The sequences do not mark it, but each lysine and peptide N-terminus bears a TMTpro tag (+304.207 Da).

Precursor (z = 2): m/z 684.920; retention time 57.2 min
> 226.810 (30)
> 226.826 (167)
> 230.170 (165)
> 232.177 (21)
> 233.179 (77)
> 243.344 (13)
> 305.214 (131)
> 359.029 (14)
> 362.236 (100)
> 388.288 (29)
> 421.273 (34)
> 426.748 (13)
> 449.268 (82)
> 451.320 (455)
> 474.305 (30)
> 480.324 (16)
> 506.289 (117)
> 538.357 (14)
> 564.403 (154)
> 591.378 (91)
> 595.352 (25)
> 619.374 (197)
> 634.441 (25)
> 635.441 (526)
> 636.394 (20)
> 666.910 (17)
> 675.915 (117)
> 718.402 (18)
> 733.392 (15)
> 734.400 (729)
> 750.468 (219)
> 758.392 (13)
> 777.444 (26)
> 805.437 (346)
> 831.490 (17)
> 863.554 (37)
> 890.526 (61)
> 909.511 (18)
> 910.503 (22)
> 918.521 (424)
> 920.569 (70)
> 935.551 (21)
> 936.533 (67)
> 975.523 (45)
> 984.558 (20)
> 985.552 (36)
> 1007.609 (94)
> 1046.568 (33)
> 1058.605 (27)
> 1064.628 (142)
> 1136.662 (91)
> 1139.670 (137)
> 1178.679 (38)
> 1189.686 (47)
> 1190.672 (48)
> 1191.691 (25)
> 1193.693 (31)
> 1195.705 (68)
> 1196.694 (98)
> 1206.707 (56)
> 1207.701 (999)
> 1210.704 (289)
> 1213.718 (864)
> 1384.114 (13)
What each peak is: y1 +K at 451.320 | y2 +L at 564.403 | y3 +A at 635.441 | y4 +D at 750.468 | y5 +I at 863.554 | y6 +G at 920.569 | y7 +S at 1007.609 | b1 +G at 362.236 | b2 +S at 449.268 | b3 +G at 506.289 | b4 +I at 619.374 | b5 +D at 734.400 | b6 +A at 805.437 | b7 +L at 918.521 | a2 at 421.273 | a4 at 591.378 | a6 at 777.444 | a7 at 890.526 | precursor-18(2+) at 675.915 | whole tag at 305.214
First choice: GSGIDALK 99%
Modified residues: only the fixed ones
Taxon: Bdellovibrio bacteriovorus
Measured neutral mass: 1367.825 Da

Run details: Sample organism: Bdellovibrio bacteriovorus HD100. Experimental condition: strain: HD100 and K-12 MG1655; material: cell pellet; genotype: wild type; medium: Ca/HEPES buffer. The sample was digested using trypsin. The data come from Orbitrap Fusion Lumos.